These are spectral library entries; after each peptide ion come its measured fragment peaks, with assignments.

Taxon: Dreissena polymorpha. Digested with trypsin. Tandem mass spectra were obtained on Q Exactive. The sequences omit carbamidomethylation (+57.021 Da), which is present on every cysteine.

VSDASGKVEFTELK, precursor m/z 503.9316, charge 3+
110.071 12
117.102 23
120.081 34 imm F
127.087 23
129.066 8
129.102 91 y1-H2O
130.065 20
130.086 27 y1-NH3
136.076 31
144.080 8
147.076 8
147.113 45 y1
157.060 12
158.092 11
159.076 10
159.091 25
159.112 27 a2
167.055 10
170.059 9
175.071 11
175.119 49
185.165 12
186.123 16
187.071 10
187.107 21 b2
194.081 5
197.128 8
199.179 11
200.140 5
201.123 8
203.066 13
211.107 16
213.000 13
215.139 11
228.134 29
239.579 10
260.197 29 y2
273.156 5 internal SGK
274.101 8 internal SDA
288.202 23
299.061 28
338.183 9
365.700 20
445.232 17
481.792 11
518.289 8
525.799 7 y9^2
559.321 8
569.803 7
604.828 11 y11^2
607.786 9
632.333 20
637.352 11 y5
662.341 9 y12^2
694.350 11
705.854 9 y13^2
706.355 9 y13^2 isotope
766.397 17 y6
779.405 100
796.424 5
865.465 25 y7
890.436 17
907.462 10
1050.591 9 y9
How sure: 0.99

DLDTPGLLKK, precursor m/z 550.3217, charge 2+
84.045 7
84.081 16 imm K-NH3
86.097 100 imm L/I
88.040 2 a1
101.071 7
102.055 5
104.053 5
110.072 8
120.081 8
127.087 5 internal PG-CO
129.102 31 y1-H2O
130.086 5 y1-NH3
136.076 11
143.082 7
143.118 3
145.097 22
147.113 10 y1
155.082 7 internal PG
157.134 21
173.092 16
175.119 17
183.113 8
183.149 3
185.128 23
201.091 9
201.123 91 a2
214.895 5
217.082 6 internal DT
229.093 4
229.117 22 b2
235.144 6
242.186 6 internal LK
246.155 9
256.164 5
268.165 14 internal PGL
272.124 3
275.208 8 y2
280.153 5
328.228 6 y6^2
344.146 10 b3
353.256 5
375.198 7
381.248 6 internal PGLL
456.289 7
462.249 5
503.293 6
509.343 4 internal PGLLK
527.335 3
559.299 9
614.360 16
615.363 21
655.449 30 y6
713.425 8
714.436 14
756.498 12 y7
763.439 6
843.481 9
853.501 5
871.525 17 y8
878.473 3
914.517 16
915.507 5
985.540 8
1007.513 5
How sure: 0.99

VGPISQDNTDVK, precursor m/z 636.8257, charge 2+
101.071 6 imm Q
102.056 4
104.053 5
110.072 37
120.081 17
127.086 19 internal GP-CO
129.102 64 a2
129.113 4
130.087 23 y1-NH3
136.076 25
147.113 34 y1
155.082 33 internal GP
155.094 3
171.112 4
173.128 4 internal IS-CO
175.119 23
183.149 86 internal PI-CO
201.123 3 internal IS
211.144 15 internal PI
216.098 4 internal SQ
219.149 5
240.172 16
244.165 16
246.180 23 y2
254.150 14 b3
268.166 11 internal GPI
298.176 5 internal PIS
339.239 15
361.209 4 y3
462.256 3 y4
541.259 4 internal PISQD
550.271 3 y10-NH3^2
555.759 4
558.781 6 y10^2
564.264 5
571.356 4
573.271 12
576.293 12
579.784 5
598.298 4
605.342 5
613.304 14
619.312 6
619.802 5
622.310 5
628.309 29 p-NH3^2
661.239 11
691.328 19 y6
700.362 4
701.365 4
802.351 5 y7-NH3
819.386 11 y7
863.344 3
871.380 5
888.412 5 y8-H2O
889.398 3 y8-NH3
890.430 4
906.223 4
906.417 100 y8
1019.501 19 y9
1020.491 4
1026.403 9
1116.561 4 y10
1173.576 4 y11
How sure: 0.99

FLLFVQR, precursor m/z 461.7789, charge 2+
70.066 7
72.081 2 imm V
84.082 2
86.097 44 imm L/I
91.058 5
110.072 1
120.081 100 imm F
129.102 1
138.923 2
151.881 1
158.092 2 y1-NH3
159.092 2
167.055 5
175.119 16 y1
191.118 5
199.181 2
213.184 9
223.107 2
228.133 2 internal VQ
233.164 54 a2
261.159 22 b2
286.151 6 y2-NH3
303.174 3 y2
341.020 2
359.028 41
385.219 2 y3-NH3
402.244 15 y3
429.088 11
549.313 30 y4
588.324 4
645.370 2 y5-NH3
662.398 56 y5
703.352 2
775.479 5 y6
How sure: 0.99